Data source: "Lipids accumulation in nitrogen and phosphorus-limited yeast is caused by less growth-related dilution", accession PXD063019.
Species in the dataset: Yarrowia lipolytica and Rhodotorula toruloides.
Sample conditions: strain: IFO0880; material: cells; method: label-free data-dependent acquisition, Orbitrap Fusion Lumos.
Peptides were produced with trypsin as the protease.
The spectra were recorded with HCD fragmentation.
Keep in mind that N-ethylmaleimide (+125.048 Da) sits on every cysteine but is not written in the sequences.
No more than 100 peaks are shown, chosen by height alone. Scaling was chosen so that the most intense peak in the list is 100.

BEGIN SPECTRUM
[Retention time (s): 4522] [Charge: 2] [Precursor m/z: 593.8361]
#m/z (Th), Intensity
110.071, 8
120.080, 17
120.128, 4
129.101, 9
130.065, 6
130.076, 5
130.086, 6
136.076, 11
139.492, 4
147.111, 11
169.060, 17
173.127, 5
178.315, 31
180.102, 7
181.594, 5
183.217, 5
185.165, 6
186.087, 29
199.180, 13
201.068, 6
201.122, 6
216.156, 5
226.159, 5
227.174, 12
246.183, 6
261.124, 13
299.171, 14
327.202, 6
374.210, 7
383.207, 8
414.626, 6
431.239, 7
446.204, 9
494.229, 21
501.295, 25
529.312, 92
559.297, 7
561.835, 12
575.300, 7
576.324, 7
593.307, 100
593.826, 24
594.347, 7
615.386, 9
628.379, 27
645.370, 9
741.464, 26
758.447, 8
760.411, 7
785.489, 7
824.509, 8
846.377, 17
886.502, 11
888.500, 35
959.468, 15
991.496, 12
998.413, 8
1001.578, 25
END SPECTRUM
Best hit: GQLM(+15.99)LVPWVK, probability 99%
PTMs: oxidation on M4
Precursor error: -0.3 ppm
Residues the ladder does not order: G1-Q2, P7-W8
Labelled peaks: 147.111 y1, 246.183 y2, 529.312 y4, 628.379 y5, 741.464 y6, 888.500 y7, 1001.578 y8, 501.295 y8^2+, 186.087 b2, 299.171 b3, 446.204 b4, 129.101 y1-18, 130.086 y1-17, 169.060 b2-17, 561.835 precursor-64^2+, 261.124 LM(+15.99) internal, 374.210 LM(+15.99)L internal, 383.207 VPW internal